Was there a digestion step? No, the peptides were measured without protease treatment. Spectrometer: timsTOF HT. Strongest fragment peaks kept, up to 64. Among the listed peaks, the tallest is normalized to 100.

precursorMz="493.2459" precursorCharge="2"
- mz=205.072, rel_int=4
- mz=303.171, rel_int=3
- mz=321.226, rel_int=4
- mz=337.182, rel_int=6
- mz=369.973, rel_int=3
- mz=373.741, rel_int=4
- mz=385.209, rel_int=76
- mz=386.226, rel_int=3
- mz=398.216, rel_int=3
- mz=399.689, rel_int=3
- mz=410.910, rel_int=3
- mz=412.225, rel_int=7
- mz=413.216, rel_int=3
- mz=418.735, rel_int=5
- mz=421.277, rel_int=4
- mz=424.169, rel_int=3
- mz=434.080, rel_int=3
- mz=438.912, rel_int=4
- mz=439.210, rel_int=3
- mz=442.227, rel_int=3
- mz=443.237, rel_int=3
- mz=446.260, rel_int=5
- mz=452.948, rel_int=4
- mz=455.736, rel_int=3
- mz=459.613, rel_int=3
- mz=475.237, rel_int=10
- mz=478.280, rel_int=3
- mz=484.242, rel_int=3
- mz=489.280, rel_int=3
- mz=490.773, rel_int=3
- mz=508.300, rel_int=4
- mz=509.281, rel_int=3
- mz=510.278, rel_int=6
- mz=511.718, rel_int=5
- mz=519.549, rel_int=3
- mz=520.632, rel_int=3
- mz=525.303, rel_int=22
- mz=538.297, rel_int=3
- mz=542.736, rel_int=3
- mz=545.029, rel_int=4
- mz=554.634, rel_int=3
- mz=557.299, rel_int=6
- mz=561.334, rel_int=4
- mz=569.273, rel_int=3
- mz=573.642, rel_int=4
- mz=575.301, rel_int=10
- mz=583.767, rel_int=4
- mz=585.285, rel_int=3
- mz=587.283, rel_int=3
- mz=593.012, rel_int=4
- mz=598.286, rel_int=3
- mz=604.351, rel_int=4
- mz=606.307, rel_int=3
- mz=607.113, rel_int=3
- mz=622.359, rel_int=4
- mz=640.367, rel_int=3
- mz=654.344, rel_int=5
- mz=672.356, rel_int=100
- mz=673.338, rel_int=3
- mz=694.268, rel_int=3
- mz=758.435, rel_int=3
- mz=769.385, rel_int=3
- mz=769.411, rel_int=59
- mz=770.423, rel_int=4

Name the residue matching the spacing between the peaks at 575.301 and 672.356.
Observed 97.055, residue mass 97.053, matched to proline (P).

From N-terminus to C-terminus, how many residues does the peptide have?
Number of residues: 9.

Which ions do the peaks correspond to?
* 672.356 = y6
* 385.209 = y7 2+
* 769.411 = y7
* 525.303 = internal-PEGKL
* 575.301 = y5
* 557.299 = y5-H2O
* 446.260 = y4
* 654.344 = y6-H2O
* 622.359 = internal-PPEGKL
* 484.242 = p-H2O 2+

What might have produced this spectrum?
[+42.0106]-SSPPEGKLE (0.99)

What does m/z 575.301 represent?
m/z 575.301 represents y5, namely the last 5 residues (EGKLE), charge 1+.